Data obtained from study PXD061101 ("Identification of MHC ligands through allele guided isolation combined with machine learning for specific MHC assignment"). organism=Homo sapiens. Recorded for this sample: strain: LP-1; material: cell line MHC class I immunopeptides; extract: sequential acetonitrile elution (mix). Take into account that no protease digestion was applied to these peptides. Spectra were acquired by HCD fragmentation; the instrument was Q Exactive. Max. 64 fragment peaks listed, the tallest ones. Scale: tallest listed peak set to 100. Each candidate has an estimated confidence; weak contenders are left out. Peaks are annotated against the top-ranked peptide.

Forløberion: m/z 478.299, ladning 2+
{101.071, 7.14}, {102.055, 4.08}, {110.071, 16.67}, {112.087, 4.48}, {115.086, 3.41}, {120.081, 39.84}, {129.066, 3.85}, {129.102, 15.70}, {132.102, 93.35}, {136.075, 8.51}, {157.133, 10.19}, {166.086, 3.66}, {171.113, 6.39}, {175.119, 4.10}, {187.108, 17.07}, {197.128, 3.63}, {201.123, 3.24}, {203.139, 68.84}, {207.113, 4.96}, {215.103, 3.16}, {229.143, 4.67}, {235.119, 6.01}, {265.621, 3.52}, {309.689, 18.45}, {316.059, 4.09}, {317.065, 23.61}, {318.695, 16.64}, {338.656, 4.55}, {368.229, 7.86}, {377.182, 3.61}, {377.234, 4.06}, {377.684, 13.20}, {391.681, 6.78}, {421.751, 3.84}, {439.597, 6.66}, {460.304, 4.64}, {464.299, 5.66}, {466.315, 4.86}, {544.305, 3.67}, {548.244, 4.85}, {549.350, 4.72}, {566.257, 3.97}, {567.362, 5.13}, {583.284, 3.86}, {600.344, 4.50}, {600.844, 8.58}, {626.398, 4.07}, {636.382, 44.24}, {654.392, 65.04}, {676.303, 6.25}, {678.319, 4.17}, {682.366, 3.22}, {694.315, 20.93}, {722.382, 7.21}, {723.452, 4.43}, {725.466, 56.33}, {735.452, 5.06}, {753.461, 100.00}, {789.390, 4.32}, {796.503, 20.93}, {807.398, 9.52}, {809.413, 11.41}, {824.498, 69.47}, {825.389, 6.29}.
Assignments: [(132.102, "y1+"), (203.139, "y2+"), (466.315, "b4+"), (567.362, "b5+"), (654.392, "b6+"), (753.461, "b7+"), (377.234, "b7++"), (824.498, "b8+"), (549.350, "b5-H2O+"), (636.382, "b6-H2O+"), (318.695, "b6-H2O++"), (735.452, "b7-H2O+"), (368.229, "b7-H2O++"), (626.398, "a6+"), (725.466, "a7+"), (796.503, "a8+"), (171.113, "internal-VA"), (187.108, "internal-SV"), (197.128, "internal-PV"), (112.087, "imm R-NH3")]
ID: RPVLTSVAL
Probability: 99%
Elemental formula: C43H78N12O12
Matched intensity: 64%
Bonds covered: 5 of 8
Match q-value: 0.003
Protein: Large ribosomal subunit protein uL2m (MRPL2, Q5T653)
Taxon: Homo sapiens
Precursor neutral mass: 954.583 Da